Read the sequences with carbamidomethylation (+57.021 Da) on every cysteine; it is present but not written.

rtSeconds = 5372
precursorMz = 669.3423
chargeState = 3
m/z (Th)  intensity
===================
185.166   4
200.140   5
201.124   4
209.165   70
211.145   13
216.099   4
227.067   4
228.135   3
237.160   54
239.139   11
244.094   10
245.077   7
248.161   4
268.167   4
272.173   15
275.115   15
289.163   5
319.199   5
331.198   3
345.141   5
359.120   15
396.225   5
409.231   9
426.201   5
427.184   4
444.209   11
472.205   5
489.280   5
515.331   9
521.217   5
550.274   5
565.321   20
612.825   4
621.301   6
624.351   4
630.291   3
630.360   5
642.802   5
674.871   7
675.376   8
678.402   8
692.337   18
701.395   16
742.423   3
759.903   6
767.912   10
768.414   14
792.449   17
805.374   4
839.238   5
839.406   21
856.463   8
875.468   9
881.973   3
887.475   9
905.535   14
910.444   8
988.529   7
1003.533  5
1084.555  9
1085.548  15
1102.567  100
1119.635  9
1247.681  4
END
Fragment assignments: 216.099 a3; 244.094 b3; 272.173 y2; 331.198 y6-NH3^2+; 345.141 internal TQD; 359.120 b4; 409.231 y3; 444.209 a5; 472.205 b5; 565.321 y5; 624.351 y11^2+; 674.871 y12^2+; 675.376 y12^2+ isotope; 678.402 y6; 767.912 y13^2+; 768.414 y13^2+ isotope; 792.449 y7; 881.973 y15^2+; 905.535 y8; 1119.635 y10; 1247.681 y11
Call: GGEDIWTQDVLNLGVHPR
Confidence: almost certain, 99%
Close rivals: nothing close
Formula: C88H136N26O28
Precursor error: +1.7 ppm
Intensity explained: 28%
Backbone bonds with an ion: 12 of 17
Protein: Uncharacterized protein (CHLRE_04g221550v5, A0A2K3DUD0)
Organism: Chlamydomonas reinhardtii
Measured neutral mass: 2005.005 Da

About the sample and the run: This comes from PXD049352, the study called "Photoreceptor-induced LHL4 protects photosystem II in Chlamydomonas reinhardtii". Source organism: Chlamydomonas reinhardtii. The digest was prepared with trypsin. Mass spectrometer: Orbitrap Exploris 480.